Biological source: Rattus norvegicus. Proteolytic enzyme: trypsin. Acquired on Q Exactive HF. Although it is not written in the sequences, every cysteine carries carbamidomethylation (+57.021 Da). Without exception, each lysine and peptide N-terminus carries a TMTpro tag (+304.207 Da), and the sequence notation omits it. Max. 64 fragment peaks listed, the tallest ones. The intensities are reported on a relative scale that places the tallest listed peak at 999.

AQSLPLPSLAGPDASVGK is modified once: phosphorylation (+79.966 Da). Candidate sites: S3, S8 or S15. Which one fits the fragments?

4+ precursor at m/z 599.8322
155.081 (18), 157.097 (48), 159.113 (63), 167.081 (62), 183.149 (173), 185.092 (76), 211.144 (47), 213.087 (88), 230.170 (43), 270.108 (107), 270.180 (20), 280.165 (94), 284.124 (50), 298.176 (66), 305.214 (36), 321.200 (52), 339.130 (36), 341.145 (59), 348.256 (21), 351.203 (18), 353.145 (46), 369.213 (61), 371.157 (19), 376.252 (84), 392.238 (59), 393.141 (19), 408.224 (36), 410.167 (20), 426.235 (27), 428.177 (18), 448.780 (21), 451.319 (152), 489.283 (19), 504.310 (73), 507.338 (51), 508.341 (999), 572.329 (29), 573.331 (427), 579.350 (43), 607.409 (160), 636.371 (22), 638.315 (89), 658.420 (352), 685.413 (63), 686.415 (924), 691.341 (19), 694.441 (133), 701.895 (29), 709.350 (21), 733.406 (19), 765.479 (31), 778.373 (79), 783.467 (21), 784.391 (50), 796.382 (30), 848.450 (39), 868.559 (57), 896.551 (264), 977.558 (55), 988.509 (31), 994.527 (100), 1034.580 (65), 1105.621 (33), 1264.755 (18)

The ions y12^2 at 701.895, b4 at 784.391 and b6 at 994.527 fit S3 and not S8. The ion evidence from y4 at 694.441, b6 at 994.527 and y8 at 1034.580 matches a modified S3 and not a modification on S15. Modified at S3: AQS[Phospho]LPLPSLAGPDASVGK.

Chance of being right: 99%
Annotated peaks: 155.08 = internal-GP, 157.10 = internal-VG, 167.08 = internal-PS-H2O, 183.15 = internal-LP-CO, 185.09 = internal-PS, 211.14 = internal-LP, 213.09 = internal-PD, 270.11 = internal-GPD, 280.17 = internal-LPS-H2O, 284.12 = internal-PDA, 298.18 = internal-LPS, 305.21 = whole tag, 341.15 = internal-AGPD, 348.26 = a1, 369.21 = internal-PSLA, 371.16 = internal-PDAS, 376.25 = b1, 426.24 = internal-PSLAG, 451.32 = y1, 489.28 = y7^2, 504.31 = b2, 508.34 = y2, 573.33 = b3-H3PO4, 579.35 = internal-PLPSLA, 607.41 = y3, 686.42 = b4-H3PO4, 694.44 = y4, 701.90 = y12^2, 765.48 = y5, 783.47 = b5-H3PO4, 784.39 = b4, 896.55 = b6-H3PO4, 977.56 = y7, 994.53 = b6, 1034.58 = y8, 1105.62 = y9, 1264.76 = b10-H3PO4